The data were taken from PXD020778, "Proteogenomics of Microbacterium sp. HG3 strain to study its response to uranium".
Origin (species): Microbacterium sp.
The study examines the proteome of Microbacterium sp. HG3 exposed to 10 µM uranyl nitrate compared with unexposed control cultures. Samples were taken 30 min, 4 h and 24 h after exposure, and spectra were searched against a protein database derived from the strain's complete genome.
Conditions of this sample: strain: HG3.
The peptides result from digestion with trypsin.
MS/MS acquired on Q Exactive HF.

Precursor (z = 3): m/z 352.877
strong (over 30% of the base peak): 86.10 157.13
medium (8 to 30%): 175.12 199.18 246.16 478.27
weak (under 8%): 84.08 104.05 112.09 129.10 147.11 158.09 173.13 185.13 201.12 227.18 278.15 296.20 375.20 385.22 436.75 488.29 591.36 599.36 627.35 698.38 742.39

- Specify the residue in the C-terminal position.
  Arginine (R)

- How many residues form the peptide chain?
  Peptide length = 9 residues.

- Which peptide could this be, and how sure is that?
  ALLDRLEAR (high)

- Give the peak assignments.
  86.10 = Imm-L/I; 157.13 = a2; 246.16 = y2; 199.18 = internal-LL-28; 175.12 = y1; 185.13 = b2; 158.09 = y1-17; 436.75 = y7^2; 742.39 = y6-17; 488.29 = y4; 112.09 = Imm-R-17; 227.18 = internal-LL; 385.22 = internal-LDR; 375.20 = y3

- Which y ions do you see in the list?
  y1, y2, y3, y4 and y7.